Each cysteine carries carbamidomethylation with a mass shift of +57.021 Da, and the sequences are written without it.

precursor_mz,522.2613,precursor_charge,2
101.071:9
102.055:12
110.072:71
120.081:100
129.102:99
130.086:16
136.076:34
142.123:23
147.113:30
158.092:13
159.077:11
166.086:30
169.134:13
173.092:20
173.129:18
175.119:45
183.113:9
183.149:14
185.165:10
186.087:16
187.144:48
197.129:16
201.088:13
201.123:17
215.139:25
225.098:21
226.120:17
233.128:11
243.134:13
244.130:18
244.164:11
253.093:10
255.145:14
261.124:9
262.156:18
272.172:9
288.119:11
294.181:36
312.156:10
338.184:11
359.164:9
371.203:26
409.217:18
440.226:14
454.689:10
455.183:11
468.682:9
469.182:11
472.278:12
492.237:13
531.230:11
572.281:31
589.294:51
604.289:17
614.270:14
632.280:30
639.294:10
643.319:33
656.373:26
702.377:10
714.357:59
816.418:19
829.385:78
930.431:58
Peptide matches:
1) ITDAAYSFR (99%)
Formula: C47H70N12O15; Monoisotopic mass: 1042.5084 Da; Error: -0.3 ppm; Share of listed intensity explained: 38%; Bond coverage: 7 of 8; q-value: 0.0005; Protein match: Fumarate hydratase, mitochondrial (FUM1, P08417); Residues: 401-409; Neutral mass: 1042.508 Da; Order not shown by the fragments: S7-F8
Fragment matches: 120.081 [imm. F], 829.385 [y7], 714.357 [y6], 930.431 [y8], 187.144 [a2], 175.119 [y1], 136.076 [imm. Y], 643.319 [y5], 572.281 [y4], 215.139 [b2], 409.217 [y3], 197.129 [b2-H2O], 158.092 [y1-NH3], 288.119 [TDA internal], 312.156 [b3-H2O]

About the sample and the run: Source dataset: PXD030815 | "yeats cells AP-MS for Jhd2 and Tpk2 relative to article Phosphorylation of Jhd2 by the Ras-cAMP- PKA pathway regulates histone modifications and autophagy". The sample is from Saccharomyces cerevisiae. Protein cleavage by trypsin. Note that the data were acquired on Q Exactive HF with HCD fragmentation.